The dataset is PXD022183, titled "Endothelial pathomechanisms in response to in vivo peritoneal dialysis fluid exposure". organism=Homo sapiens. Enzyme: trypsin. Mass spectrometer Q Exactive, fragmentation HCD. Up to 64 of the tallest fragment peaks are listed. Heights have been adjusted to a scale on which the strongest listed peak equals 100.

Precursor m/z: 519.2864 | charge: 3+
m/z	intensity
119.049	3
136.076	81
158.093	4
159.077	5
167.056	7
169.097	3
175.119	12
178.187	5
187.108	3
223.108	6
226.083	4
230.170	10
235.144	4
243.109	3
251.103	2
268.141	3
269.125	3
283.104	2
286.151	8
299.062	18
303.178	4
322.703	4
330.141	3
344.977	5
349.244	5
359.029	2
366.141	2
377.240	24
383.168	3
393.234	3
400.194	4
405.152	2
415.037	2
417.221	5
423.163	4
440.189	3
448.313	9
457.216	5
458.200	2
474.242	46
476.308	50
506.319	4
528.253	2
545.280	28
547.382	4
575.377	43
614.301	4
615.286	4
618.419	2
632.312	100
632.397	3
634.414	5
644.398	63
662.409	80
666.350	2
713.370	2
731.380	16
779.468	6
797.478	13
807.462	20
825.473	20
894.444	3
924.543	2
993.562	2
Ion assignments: Imm-Y at 136.076, y1-NH3 at 158.093, int SA at 159.077, int VS-H2O at 169.097, y1 at 175.119, int VS at 187.108, int SY-CO at 223.108, intact tag at 230.170, int NQ at 243.109, int SY at 251.103, y2-NH3 at 286.151, y2 at 303.178, int SAGN at 330.141, a1 at 349.244, b1 at 377.240, y3-NH3 at 400.194, y3 at 417.221, a2 at 448.313, y4-NH3 at 457.216, y4 at 474.242, b2 at 476.308, y5-NH3 at 528.253, y5 at 545.280, a3 at 547.382, b3 at 575.377, y6-H2O at 614.301, y6-NH3 at 615.286, y6 at 632.312, a4 at 634.414, b4-H2O at 644.398, b4 at 662.409, y7-H2O at 713.370, y7 at 731.380, a5 at 797.478, b5-H2O at 807.462, b5 at 825.473, y8 at 894.444, b6 at 924.543, b7-H2O at 993.562
Rank 1: [TMT6plex]-FVVSYVSAGNQR - 99%
Modifications: a TMT 6/10/11-plex tag on the N-terminus; Error: +1.1 ppm; Matched intensity: 88%; Organism: Homo sapiens; Precursor neutral mass: 1554.837 Da; Order not shown by the fragments: none